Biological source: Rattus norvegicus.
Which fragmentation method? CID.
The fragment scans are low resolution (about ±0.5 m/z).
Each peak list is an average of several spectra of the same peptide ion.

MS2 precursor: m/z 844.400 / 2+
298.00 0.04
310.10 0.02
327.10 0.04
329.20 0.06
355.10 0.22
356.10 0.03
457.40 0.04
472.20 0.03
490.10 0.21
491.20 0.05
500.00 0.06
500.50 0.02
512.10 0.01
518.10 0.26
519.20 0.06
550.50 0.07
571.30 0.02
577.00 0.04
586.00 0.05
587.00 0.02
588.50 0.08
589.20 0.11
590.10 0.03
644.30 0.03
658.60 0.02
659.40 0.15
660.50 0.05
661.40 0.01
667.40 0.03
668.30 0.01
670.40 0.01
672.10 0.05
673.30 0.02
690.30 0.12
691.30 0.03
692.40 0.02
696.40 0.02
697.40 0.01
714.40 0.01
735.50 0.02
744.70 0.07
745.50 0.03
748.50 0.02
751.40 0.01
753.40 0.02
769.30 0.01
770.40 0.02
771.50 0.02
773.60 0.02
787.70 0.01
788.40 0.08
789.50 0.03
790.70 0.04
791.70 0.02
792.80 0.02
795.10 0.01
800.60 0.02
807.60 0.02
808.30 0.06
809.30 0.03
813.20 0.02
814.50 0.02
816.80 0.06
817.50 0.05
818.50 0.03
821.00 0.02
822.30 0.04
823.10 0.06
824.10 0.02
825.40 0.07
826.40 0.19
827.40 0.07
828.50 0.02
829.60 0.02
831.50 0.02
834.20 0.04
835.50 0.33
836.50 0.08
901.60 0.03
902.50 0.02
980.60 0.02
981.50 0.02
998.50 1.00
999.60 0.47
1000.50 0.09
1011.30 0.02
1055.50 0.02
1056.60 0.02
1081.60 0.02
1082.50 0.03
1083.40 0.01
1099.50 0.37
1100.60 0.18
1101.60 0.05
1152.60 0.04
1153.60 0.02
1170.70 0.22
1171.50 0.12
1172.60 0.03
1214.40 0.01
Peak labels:
- 329.20: y3 +GPR
- 457.40: y4 +K
- 588.50: y5 +M
- 659.40: y6 +A
- 788.40: y7 +E
- 901.60: y8 +L
- 998.50: y9 +P
- 1099.50: y10 +T
- 1170.70: y11 +A
- 298.00: b3 +C[+39.9949]GP
- 355.10: b4 +G
- 518.10: b5 +Y
- 589.20: b6 +A
- 690.30: b7 +T
- 1152.60: y11-H2O
- 327.10: a4
- 490.10: a5
- 835.50: parent-H2O 2+
- 356.10: b4 13C
- 519.20: b5 13C
- 590.10: b6 13C
- 660.50: y6 13C
- 691.30: b7 13C
- 789.50: y7 13C
- 902.50: y8 13C
- 999.60: y9 13C
- 1171.50: y11 13C
Candidates:
- C[+39.9949]GPGYATPLEAMKGPR [0.99]
PTMs: cyclised carbamidomethylation on C1; Cleavages seen: 11 of 15; From protein: Methanethiol oxidase (Selenbp1, Q8VIF7); Protein's organism: Rattus norvegicus; Stretches of unproven order: C1-P3, G14-R16